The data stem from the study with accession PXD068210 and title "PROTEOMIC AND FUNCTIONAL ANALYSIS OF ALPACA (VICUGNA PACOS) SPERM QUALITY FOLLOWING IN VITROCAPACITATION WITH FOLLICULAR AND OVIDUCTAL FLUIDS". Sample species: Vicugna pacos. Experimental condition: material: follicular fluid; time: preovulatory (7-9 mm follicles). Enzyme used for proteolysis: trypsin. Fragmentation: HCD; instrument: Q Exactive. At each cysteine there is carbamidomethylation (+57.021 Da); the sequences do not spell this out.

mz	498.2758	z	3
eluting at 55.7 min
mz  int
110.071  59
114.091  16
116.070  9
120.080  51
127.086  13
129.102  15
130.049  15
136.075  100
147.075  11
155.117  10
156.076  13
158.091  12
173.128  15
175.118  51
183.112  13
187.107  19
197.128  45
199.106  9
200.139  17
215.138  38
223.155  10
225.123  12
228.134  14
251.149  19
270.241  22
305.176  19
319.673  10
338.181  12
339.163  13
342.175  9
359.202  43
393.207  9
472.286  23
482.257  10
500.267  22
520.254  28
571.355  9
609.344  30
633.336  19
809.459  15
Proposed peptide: ELNLDVSIHLPSR [0.90]
Modifications: none
Calculated mass: 1491.8045 Da
Organism: Vicugna pacos
Observed mass: 1491.806 Da
Residues the ladder does not order: E1-V6, S7-I8, P11-S12
Fragment matches: imm H 110.071; y1-NH3 158.091; y1 175.118; a2 215.138; b2-H2O 225.123; y4-NH3++ 228.134; y5++ 305.176; internal-SIH 338.181; b3-H2O 339.163; y3-NH3 342.175; y3 359.202; y4 472.286; y5 609.344; y7 809.459